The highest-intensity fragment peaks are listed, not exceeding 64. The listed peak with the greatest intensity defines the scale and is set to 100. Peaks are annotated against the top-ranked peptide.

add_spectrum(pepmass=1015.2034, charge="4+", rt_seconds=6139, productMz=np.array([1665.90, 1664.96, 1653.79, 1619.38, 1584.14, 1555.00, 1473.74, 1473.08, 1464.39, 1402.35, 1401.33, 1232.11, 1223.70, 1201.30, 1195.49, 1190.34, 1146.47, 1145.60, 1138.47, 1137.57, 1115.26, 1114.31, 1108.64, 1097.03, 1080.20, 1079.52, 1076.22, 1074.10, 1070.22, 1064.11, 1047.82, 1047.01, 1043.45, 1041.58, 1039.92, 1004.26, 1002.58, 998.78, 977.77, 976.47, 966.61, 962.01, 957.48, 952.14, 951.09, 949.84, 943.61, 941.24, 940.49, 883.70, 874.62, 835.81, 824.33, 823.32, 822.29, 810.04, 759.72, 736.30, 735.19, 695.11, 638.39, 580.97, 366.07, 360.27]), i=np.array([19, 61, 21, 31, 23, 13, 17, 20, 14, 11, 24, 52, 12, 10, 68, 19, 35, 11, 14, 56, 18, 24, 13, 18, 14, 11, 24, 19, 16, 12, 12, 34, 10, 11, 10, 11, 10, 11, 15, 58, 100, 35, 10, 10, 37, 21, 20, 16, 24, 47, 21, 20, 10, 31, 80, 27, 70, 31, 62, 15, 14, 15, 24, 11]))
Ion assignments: y4 (360.27), y7 (735.19), y8 (822.29), y9 (951.09), y10 (1114.31), b6^2+ (580.97), b8^2+ (695.11), b9^2+ (759.72), b10^2+ (810.04), b11^2+ (883.70), b12^2+ (940.49), b16^2+ (1145.60), b17^2+ (1195.49), b18^2+ (1223.70), b22^2+ (1473.08), b7^2+ or y6 (638.39), y16-H3PO4^2+ or y15^2+ (835.81), b17-H3PO4^2+ or y21^2+ (1146.47), y7 isotope (736.30), y8 isotope (823.32), y9 isotope (952.14), y10 isotope (1115.26)
Match: (tmt)-EK(tmt)PSFIDLETFNAGS(ph)DVGSDS(ph)EYESPFMGGAR
Match confidence: low
Could also be: (tmt)-EK(tmt)PSFIDLETFNAGS(ph)DVGS(ph)DSEYESPFMGGAR - very low; (tmt)-EK(tmt)PSFIDLETFNAGSDVGS(ph)DS(ph)EYESPFMGGAR - very low
From protein: Zinc transporter ZIP3 (SLC39A3, Q9BRY0)
Residues: 111-142
Protein's organism: Homo sapiens
Neutral mass: 4056.784 Da

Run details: Organism of origin: Homo sapiens. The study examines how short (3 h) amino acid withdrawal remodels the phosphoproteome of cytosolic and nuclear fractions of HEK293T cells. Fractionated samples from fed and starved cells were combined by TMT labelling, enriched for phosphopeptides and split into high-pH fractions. Proteins were subjected to digestion with trypsin. Mass spectrometer: Orbitrap Fusion Lumos. Fragmentation method: CID. Fragment tolerance: 0.5 m/z.